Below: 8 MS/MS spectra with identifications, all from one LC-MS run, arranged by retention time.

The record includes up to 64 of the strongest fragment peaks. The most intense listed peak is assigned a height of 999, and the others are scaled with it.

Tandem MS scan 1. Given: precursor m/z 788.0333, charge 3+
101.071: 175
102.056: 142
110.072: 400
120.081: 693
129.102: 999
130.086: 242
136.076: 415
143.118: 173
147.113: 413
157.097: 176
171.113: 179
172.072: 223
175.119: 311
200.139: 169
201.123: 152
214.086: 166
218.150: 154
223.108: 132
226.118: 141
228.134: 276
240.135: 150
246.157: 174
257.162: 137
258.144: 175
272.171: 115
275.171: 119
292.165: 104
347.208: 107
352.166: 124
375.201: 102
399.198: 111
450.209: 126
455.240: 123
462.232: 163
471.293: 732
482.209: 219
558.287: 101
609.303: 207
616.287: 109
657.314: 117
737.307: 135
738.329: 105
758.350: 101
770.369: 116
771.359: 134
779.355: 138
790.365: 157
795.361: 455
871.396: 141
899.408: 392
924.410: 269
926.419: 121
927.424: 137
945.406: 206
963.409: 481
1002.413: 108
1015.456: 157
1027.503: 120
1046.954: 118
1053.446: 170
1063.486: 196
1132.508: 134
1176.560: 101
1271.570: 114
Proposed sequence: VGLGFFYKDEDKPEDEM[Oxidation]AQK
Confidence in the match: 0.90
Chemical formula: C105H156N24O36S
Bond coverage: 6 of 19
Organism: Homo sapiens
Annotated peaks:
101.071: 175 [imm. Q]
102.056: 142 [imm. E]
110.072: 400 [n/a]
120.081: 693 [imm. F]
129.102: 999 [a2]
130.086: 242 [y1-17]
136.076: 415 [imm. Y]
143.118: 173 [n/a]
147.113: 413 [y1]
157.097: 176 [b2]
171.113: 179 [n/a]
172.072: 223 [n/a]
175.119: 311 [n/a]
200.139: 169 [n/a]
201.123: 152 [n/a]
214.086: 166 [n/a]
218.150: 154 [n/a]
223.108: 132 [n/a]
226.118: 141 [n/a]
228.134: 276 [GLG internal]
240.135: 150 [n/a]
246.157: 174 [n/a]
257.162: 137 [y2-18]
258.144: 175 [y2-17]
272.171: 115 [n/a]
275.171: 119 [y2]
292.165: 104 [n/a]
347.208: 107 [n/a]
352.166: 124 [GFF internal]
375.201: 102 [GLGF internal]
399.198: 111 [n/a]
450.209: 126 [y8-64^2]
455.240: 123 [n/a]
462.232: 163 [n/a]
471.293: 732 [n/a]
482.209: 219 [y8^2]
558.287: 101 [y5-64]
609.303: 207 [n/a]
616.287: 109 [n/a]
657.314: 117 [n/a]
737.307: 135 [y6]
738.329: 105 [n/a]
758.350: 101 [n/a]
770.369: 116 [n/a]
771.359: 134 [n/a]
779.355: 138 [n/a]
790.365: 157 [n/a]
795.361: 455 [n/a]
871.396: 141 [n/a]
899.408: 392 [y8-64]
924.410: 269 [n/a]
926.419: 121 [b16-18^2]
927.424: 137 [n/a]
945.406: 206 [y8-18]
963.409: 481 [y8]
1002.413: 108 [n/a]
1015.456: 157 [n/a]
1027.503: 120 [y9-64]
1046.954: 118 [y17^2]
1053.446: 170 [n/a]
1063.486: 196 [n/a]
1132.508: 134 [n/a]
1176.560: 101 [n/a]
1271.570: 114 [y11-64]

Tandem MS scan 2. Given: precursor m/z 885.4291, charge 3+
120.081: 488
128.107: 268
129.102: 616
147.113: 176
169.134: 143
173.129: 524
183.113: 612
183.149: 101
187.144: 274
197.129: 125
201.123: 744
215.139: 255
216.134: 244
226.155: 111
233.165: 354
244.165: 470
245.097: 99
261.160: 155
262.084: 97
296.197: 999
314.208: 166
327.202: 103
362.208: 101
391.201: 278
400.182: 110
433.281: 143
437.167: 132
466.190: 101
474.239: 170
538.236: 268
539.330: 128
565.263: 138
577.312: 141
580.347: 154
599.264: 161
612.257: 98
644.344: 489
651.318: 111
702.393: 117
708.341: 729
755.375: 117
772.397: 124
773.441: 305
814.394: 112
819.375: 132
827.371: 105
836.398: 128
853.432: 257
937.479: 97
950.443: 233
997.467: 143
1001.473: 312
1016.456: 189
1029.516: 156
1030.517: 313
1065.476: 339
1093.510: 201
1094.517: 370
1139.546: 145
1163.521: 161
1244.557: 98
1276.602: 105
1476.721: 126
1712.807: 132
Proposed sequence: VTLFSDSKPLGSEDIDNQGLM[Oxidation]M[Oxidation]PK
Confidence in the match: 0.99
Chemical formula: C113H184N28O41S2
Bond coverage: 12 of 23
Organism: Homo sapiens
Annotated peaks:
120.081: 488 [imm. F]
128.107: 268 [n/a]
129.102: 616 [y1-18]
147.113: 176 [y1]
169.134: 143 [n/a]
173.129: 524 [a2]
183.113: 612 [b2-18]
183.149: 101 [n/a]
187.144: 274 [TL-28 internal]
197.129: 125 [TL-18 internal]
201.123: 744 [b2]
215.139: 255 [TL internal]
216.134: 244 [SK internal]
226.155: 111 [y2-18]
233.165: 354 [LF-28 internal]
244.165: 470 [y2]
245.097: 99 [M[Oxidation]P internal]
261.160: 155 [LF internal]
262.084: 97 [n/a]
296.197: 999 [b3-18]
314.208: 166 [b3]
327.202: 103 [y3-64]
362.208: 101 [TLF internal]
391.201: 278 [y3]
400.182: 110 [n/a]
433.281: 143 [n/a]
437.167: 132 [FSDS internal]
466.190: 101 [n/a]
474.239: 170 [y4-64]
538.236: 268 [y4]
539.330: 128 [n/a]
565.263: 138 [n/a]
577.312: 141 [n/a]
580.347: 154 [n/a]
599.264: 161 [PLGSED internal]
612.257: 98 [n/a]
644.344: 489 [y6-64]
651.318: 111 [y5]
702.393: 117 [n/a]
708.341: 729 [y6]
755.375: 117 [n/a]
772.397: 124 [y7-64]
773.441: 305 [n/a]
814.394: 112 [n/a]
819.375: 132 [y7-17]
827.371: 105 [n/a]
836.398: 128 [y7]
853.432: 257 [n/a]
937.479: 97 [n/a]
950.443: 233 [y8]
997.467: 143 [n/a]
1001.473: 312 [y9-64]
1016.456: 189 [n/a]
1029.516: 156 [n/a]
1030.517: 313 [n/a]
1065.476: 339 [y9]
1093.510: 201 [n/a]
1094.517: 370 [n/a]
1139.546: 145 [n/a]
1163.521: 161 [n/a]
1244.557: 98 [n/a]
1276.602: 105 [n/a]
1476.721: 126 [b14]
1712.807: 132 [y16-64]

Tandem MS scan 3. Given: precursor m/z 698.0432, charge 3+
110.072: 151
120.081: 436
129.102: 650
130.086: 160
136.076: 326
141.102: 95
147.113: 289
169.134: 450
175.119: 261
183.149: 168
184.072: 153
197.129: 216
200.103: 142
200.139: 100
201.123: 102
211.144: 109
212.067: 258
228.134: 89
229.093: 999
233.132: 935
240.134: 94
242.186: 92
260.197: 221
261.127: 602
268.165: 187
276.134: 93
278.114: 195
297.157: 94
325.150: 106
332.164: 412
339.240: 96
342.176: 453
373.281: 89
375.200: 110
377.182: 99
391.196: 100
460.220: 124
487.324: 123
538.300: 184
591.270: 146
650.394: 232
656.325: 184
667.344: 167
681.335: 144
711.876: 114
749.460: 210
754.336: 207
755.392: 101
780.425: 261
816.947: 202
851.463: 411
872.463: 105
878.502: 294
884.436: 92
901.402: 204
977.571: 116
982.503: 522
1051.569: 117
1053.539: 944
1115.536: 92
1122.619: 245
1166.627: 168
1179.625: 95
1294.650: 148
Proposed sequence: M[Oxidation]LAQPLKDSDVEVYNIIK
Confidence in the match: 0.90
Chemical formula: C93H154N22O30S
Bond coverage: 14 of 17
Organism: Homo sapiens
Annotated peaks:
110.072: 151 [n/a]
120.081: 436 [n/a]
129.102: 650 [y1-18]
130.086: 160 [y1-17]
136.076: 326 [imm. Y]
141.102: 95 [n/a]
147.113: 289 [y1]
169.134: 450 [n/a]
175.119: 261 [n/a]
183.149: 168 [n/a]
184.072: 153 [n/a]
197.129: 216 [b2-64]
200.103: 142 [n/a]
200.139: 100 [n/a]
201.123: 102 [n/a]
211.144: 109 [n/a]
212.067: 258 [n/a]
228.134: 89 [n/a]
229.093: 999 [n/a]
233.132: 935 [a2]
240.134: 94 [n/a]
242.186: 92 [y2-18]
260.197: 221 [y2]
261.127: 602 [b2]
268.165: 187 [b3-64]
276.134: 93 [n/a]
278.114: 195 [n/a]
297.157: 94 [AQP internal]
325.150: 106 [n/a]
332.164: 412 [b3]
339.240: 96 [PLK internal]
342.176: 453 [n/a]
373.281: 89 [y3]
375.200: 110 [n/a]
377.182: 99 [VYN internal]
391.196: 100 [YNI internal]
460.220: 124 [b4]
487.324: 123 [y4]
538.300: 184 [n/a]
591.270: 146 [n/a]
650.394: 232 [y5]
656.325: 184 [PLKDSD internal]
667.344: 167 [n/a]
681.335: 144 [n/a]
711.876: 114 [y12^2]
749.460: 210 [y6]
754.336: 207 [n/a]
755.392: 101 [n/a]
780.425: 261 [n/a]
816.947: 202 [y14^2]
851.463: 411 [n/a]
872.463: 105 [y15-17^2]
878.502: 294 [y7]
884.436: 92 [n/a]
901.402: 204 [n/a]
977.571: 116 [y8]
982.503: 522 [b9-18]
1051.569: 117 [n/a]
1053.539: 944 [n/a]
1115.536: 92 [b10]
1122.619: 245 [n/a]
1166.627: 168 [n/a]
1179.625: 95 [y10]
1294.650: 148 [y11]

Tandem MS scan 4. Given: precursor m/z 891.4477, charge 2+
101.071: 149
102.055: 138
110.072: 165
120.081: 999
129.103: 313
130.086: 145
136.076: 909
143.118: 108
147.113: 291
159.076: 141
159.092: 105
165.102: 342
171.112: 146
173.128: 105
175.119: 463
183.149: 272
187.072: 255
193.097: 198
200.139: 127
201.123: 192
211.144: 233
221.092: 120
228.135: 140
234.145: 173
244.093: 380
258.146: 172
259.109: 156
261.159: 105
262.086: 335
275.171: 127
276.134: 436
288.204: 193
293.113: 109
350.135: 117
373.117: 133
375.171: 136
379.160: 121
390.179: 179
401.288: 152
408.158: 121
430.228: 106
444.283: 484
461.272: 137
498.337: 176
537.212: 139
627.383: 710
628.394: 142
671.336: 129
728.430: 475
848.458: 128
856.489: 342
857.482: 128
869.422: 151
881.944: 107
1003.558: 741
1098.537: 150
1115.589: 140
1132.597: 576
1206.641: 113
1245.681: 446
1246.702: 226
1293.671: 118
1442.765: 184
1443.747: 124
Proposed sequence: FQNM[Oxidation]LEFQTPELLR
Confidence in the match: 0.99
Chemical formula: C80H124N20O24S
Bond coverage: 11 of 13
Organism: Homo sapiens
Annotated peaks:
101.071: 149 [imm. Q]
102.055: 138 [imm. E]
110.072: 165 [n/a]
120.081: 999 [imm. F]
129.103: 313 [n/a]
130.086: 145 [n/a]
136.076: 909 [n/a]
143.118: 108 [n/a]
147.113: 291 [n/a]
159.076: 141 [n/a]
159.092: 105 [n/a]
165.102: 342 [n/a]
171.112: 146 [n/a]
173.128: 105 [n/a]
175.119: 463 [y1]
183.149: 272 [n/a]
187.072: 255 [n/a]
193.097: 198 [n/a]
200.139: 127 [n/a]
201.123: 192 [n/a]
211.144: 233 [n/a]
221.092: 120 [n/a]
228.135: 140 [n/a]
234.145: 173 [n/a]
244.093: 380 [n/a]
258.146: 172 [n/a]
259.109: 156 [b2-17]
261.159: 105 [n/a]
262.086: 335 [n/a]
275.171: 127 [n/a]
276.134: 436 [b2]
288.204: 193 [y2]
293.113: 109 [n/a]
350.135: 117 [n/a]
373.117: 133 [n/a]
375.171: 136 [NM[Oxidation]L internal]
379.160: 121 [n/a]
390.179: 179 [b3]
401.288: 152 [y3]
408.158: 121 [n/a]
430.228: 106 [n/a]
444.283: 484 [n/a]
461.272: 137 [n/a]
498.337: 176 [n/a]
537.212: 139 [b4]
627.383: 710 [y5]
628.394: 142 [n/a]
671.336: 129 [n/a]
728.430: 475 [y6]
848.458: 128 [n/a]
856.489: 342 [y7]
857.482: 128 [n/a]
869.422: 151 [n/a]
881.944: 107 [n/a]
1003.558: 741 [y8]
1098.537: 150 [n/a]
1115.589: 140 [n/a]
1132.597: 576 [y9]
1206.641: 113 [n/a]
1245.681: 446 [y10]
1246.702: 226 [n/a]
1293.671: 118 [n/a]
1442.765: 184 [y12-64]
1443.747: 124 [n/a]

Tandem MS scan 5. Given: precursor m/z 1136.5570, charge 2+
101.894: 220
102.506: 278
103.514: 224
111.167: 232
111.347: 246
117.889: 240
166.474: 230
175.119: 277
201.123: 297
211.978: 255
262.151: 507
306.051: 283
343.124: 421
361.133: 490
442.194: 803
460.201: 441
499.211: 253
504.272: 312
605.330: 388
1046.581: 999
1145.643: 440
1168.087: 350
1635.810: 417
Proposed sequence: SGDTVLYDM[Oxidation]EVGSALLTLESR
Confidence in the match: 0.90
Chemical formula: C96H158N24O37S
Bond coverage: 8 of 20
Organism: Homo sapiens
Annotated peaks:
101.894: 220 [n/a]
102.506: 278 [n/a]
103.514: 224 [n/a]
111.167: 232 [n/a]
111.347: 246 [n/a]
117.889: 240 [n/a]
166.474: 230 [n/a]
175.119: 277 [y1]
201.123: 297 [TV internal]
211.978: 255 [n/a]
262.151: 507 [y2]
306.051: 283 [n/a]
343.124: 421 [b4-18]
361.133: 490 [b4]
442.194: 803 [b5-18]
460.201: 441 [b5]
499.211: 253 [n/a]
504.272: 312 [y4]
605.330: 388 [y5]
1046.581: 999 [y10]
1145.643: 440 [y11]
1168.087: 350 [n/a]
1635.810: 417 [y15-64]

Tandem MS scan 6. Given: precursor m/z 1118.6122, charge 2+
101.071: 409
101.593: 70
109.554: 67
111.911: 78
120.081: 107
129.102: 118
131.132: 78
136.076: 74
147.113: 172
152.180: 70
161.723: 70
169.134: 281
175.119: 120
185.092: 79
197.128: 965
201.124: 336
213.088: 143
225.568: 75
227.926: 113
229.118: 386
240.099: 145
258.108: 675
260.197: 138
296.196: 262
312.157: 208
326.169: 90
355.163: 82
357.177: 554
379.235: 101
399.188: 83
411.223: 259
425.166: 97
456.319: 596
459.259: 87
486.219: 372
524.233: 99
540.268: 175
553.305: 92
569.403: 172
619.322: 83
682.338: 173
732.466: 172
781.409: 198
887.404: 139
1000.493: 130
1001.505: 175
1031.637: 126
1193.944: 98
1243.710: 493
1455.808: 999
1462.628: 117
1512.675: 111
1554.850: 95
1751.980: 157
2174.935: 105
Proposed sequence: DLQEPVVPDPDVSIYLPVLK
Confidence in the match: 0.99
Chemical formula: C104H166N22O32
Bond coverage: 11 of 19
Organism: Homo sapiens
Annotated peaks:
101.071: 409 [imm. Q]
101.593: 70 [n/a]
109.554: 67 [n/a]
111.911: 78 [n/a]
120.081: 107 [n/a]
129.102: 118 [y1-18]
131.132: 78 [n/a]
136.076: 74 [imm. Y]
147.113: 172 [y1]
152.180: 70 [n/a]
161.723: 70 [n/a]
169.134: 281 [PV-28 internal]
175.119: 120 [n/a]
185.092: 79 [PD-28 internal]
197.128: 965 [PV internal]
201.124: 336 [a2]
213.088: 143 [PD internal]
225.568: 75 [n/a]
227.926: 113 [n/a]
229.118: 386 [b2]
240.099: 145 [QE-18 internal]
258.108: 675 [QE internal]
260.197: 138 [y2]
296.196: 262 [PVV internal]
312.157: 208 [VPD internal]
326.169: 90 [EPV internal]
355.163: 82 [QEP internal]
357.177: 554 [b3]
379.235: 101 [n/a]
399.188: 83 [PDVS internal]
411.223: 259 [VVPD internal]
425.166: 97 [PDPD internal]
456.319: 596 [y4]
459.259: 87 [n/a]
486.219: 372 [b4]
524.233: 99 [PDPDV internal]
540.268: 175 [n/a]
553.305: 92 [n/a]
569.403: 172 [y5]
619.322: 83 [n/a]
682.338: 173 [b6]
732.466: 172 [y6]
781.409: 198 [b7]
887.404: 139 [n/a]
1000.493: 130 [n/a]
1001.505: 175 [n/a]
1031.637: 126 [y9]
1193.944: 98 [n/a]
1243.710: 493 [n/a]
1455.808: 999 [y13]
1462.628: 117 [n/a]
1512.675: 111 [n/a]
1554.850: 95 [n/a]
1751.980: 157 [n/a]
2174.935: 105 [n/a]

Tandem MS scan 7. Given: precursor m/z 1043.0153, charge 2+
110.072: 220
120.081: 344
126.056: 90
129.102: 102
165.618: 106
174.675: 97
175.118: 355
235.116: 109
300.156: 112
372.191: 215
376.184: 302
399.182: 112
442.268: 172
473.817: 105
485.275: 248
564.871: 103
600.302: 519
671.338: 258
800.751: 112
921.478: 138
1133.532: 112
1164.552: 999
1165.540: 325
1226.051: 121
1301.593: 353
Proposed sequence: [Gln->pyro-Glu]-QLFLDAIHPTEAIFSEDR
Confidence in the match: 0.90
Chemical formula: C95H141N23O30
Bond coverage: 6 of 17
Organism: Homo sapiens
Annotated peaks:
110.072: 220 [imm. H]
120.081: 344 [imm. F]
126.056: 90 [n/a]
129.102: 102 [n/a]
165.618: 106 [n/a]
174.675: 97 [n/a]
175.118: 355 [y1]
235.116: 109 [n/a]
300.156: 112 [LDA internal]
372.191: 215 [b3]
376.184: 302 [FLD internal]
399.182: 112 [n/a]
442.268: 172 [n/a]
473.817: 105 [n/a]
485.275: 248 [b4]
564.871: 103 [n/a]
600.302: 519 [b5]
671.338: 258 [b6]
800.751: 112 [n/a]
921.478: 138 [b8]
1133.532: 112 [n/a]
1164.552: 999 [y10]
1165.540: 325 [n/a]
1226.051: 121 [n/a]
1301.593: 353 [n/a]

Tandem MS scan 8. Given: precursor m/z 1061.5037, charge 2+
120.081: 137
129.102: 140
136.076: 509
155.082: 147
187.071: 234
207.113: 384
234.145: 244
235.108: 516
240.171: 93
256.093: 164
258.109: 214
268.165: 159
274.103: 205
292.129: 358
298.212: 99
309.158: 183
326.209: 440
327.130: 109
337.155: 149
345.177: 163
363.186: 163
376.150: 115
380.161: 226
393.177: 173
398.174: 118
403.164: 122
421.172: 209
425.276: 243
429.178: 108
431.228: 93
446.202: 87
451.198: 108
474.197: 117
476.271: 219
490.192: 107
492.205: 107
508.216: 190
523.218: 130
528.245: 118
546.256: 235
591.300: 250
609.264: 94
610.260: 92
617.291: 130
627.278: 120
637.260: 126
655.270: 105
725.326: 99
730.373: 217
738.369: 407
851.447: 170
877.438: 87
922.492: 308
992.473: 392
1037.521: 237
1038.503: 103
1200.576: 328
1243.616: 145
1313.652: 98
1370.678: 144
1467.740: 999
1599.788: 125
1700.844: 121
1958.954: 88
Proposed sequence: YAGESFPGIYDALFDIESK
Confidence in the match: 0.99
Chemical formula: C99H140N20O32
Bond coverage: 16 of 18
Annotated peaks:
120.081: 137 [imm. F]
129.102: 140 [y1-18]
136.076: 509 [imm. Y]
155.082: 147 [PG internal]
187.071: 234 [GE internal]
207.113: 384 [a2]
234.145: 244 [y2]
235.108: 516 [b2]
240.171: 93 [n/a]
256.093: 164 [GES-18 internal]
258.109: 214 [AGE internal]
268.165: 159 [PGI internal]
274.103: 205 [GES internal]
292.129: 358 [b3]
298.212: 99 [n/a]
309.158: 183 [n/a]
326.209: 440 [n/a]
327.130: 109 [n/a]
337.155: 149 [n/a]
345.177: 163 [y3-18]
363.186: 163 [y3]
376.150: 115 [n/a]
380.161: 226 [n/a]
393.177: 173 [a4]
398.174: 118 [n/a]
403.164: 122 [b4-18]
421.172: 209 [b4]
425.276: 243 [n/a]
429.178: 108 [n/a]
431.228: 93 [PGIY internal]
446.202: 87 [n/a]
451.198: 108 [n/a]
474.197: 117 [n/a]
476.271: 219 [y4]
490.192: 107 [b5-18]
492.205: 107 [n/a]
508.216: 190 [n/a]
523.218: 130 [n/a]
528.245: 118 [n/a]
546.256: 235 [PGIYD internal]
591.300: 250 [y5]
609.264: 94 [n/a]
610.260: 92 [n/a]
617.291: 130 [PGIYDA internal]
627.278: 120 [a6]
637.260: 126 [b6-18]
655.270: 105 [b6]
725.326: 99 [n/a]
730.373: 217 [n/a]
738.369: 407 [y6]
851.447: 170 [y7]
877.438: 87 [n/a]
922.492: 308 [y8]
992.473: 392 [n/a]
1037.521: 237 [y9]
1038.503: 103 [n/a]
1200.576: 328 [y10]
1243.616: 145 [n/a]
1313.652: 98 [y11]
1370.678: 144 [y12]
1467.740: 999 [y13]
1599.788: 125 [n/a]
1700.844: 121 [n/a]
1958.954: 88 [y18]

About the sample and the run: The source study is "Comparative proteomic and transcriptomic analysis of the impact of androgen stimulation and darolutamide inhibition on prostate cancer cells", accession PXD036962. Sample origin: Homo sapiens. Sample details: strain: VCaP; material: prostate cancer cell line. The protein sample was treated with trypsin for digestion. Instrument used: Q Exactive Plus. Fragmentation used: HCD.